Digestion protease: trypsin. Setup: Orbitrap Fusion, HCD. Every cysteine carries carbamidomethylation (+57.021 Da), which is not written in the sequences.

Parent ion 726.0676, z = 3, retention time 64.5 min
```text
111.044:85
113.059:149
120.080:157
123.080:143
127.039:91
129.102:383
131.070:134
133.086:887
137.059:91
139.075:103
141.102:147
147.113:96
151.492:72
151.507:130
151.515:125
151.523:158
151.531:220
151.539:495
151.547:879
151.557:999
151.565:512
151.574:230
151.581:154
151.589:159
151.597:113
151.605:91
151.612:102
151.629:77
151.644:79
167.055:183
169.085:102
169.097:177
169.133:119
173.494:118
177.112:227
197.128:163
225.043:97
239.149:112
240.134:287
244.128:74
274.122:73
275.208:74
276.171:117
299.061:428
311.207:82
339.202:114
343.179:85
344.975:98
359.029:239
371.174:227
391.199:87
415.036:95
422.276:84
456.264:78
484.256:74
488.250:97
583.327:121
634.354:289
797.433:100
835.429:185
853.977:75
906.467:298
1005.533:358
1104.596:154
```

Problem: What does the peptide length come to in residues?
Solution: A total of 20 residues.

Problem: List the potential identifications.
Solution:
- VPAAMIVFDKVVASNPDFKK	0.99

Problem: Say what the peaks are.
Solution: 120.080 = imm. F, 129.102 = y1-H2O, 147.113 = y1, 169.133 = a2, 197.128 = b2, 275.208 = y2, 311.207 = a4, 339.202 = b4, 422.276 = y3, 583.327 = b6, 634.354 = y5, 797.433 = y14 2+, 835.429 = y7, 853.977 = y15 2+, 906.467 = y8, 1005.533 = y9, 1104.596 = y10

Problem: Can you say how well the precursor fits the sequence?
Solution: theoretical_mz=726.0660; error=+2.2 ppm.

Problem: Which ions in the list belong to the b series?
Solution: b2, b4 and b6.

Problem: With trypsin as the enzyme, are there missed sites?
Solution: 2 missed: after K10 and K19.

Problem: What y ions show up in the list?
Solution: y1, y2, y3, y5, y7, y8, y9, y10, y14 and y15.